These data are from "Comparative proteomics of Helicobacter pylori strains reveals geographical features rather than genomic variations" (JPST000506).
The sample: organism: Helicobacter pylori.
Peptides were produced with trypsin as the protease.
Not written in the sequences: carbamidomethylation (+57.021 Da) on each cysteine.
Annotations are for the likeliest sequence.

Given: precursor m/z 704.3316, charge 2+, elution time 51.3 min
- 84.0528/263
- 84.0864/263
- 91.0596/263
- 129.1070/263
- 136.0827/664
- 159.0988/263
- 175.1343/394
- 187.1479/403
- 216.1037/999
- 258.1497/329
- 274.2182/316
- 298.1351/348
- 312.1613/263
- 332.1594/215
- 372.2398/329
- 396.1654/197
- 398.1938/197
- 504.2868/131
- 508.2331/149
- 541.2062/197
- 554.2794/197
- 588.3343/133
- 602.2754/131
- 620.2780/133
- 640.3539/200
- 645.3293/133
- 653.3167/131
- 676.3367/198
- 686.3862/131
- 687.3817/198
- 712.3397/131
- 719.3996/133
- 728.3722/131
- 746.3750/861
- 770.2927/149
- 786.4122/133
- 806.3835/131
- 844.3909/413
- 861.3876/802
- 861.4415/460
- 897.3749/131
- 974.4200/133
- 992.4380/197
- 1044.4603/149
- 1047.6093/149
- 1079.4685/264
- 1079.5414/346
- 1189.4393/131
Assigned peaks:
* 216.1037 = b2
* 312.1613 = b3-NH3
* 332.1594 = LSM internal
* 398.1938 = b4-H2O
* 588.3343 = y4
* 728.3722 = y6-H2O
* 746.3750 = y6
* 844.3909 = y7-NH3
* 861.4415 = y7
* 974.4200 = y8-H2O
* 992.4380 = y8
* 1079.4685 = y9
Best candidate: TNLSMN[+0.9840]GTWQVR [0.99]
Modifications: deamidation on N6
Molecular formula: C59H94N18O20S
Error: -8.9 ppm
Bonds covered: 6 of 11
Neutral mass: 1406.649 Da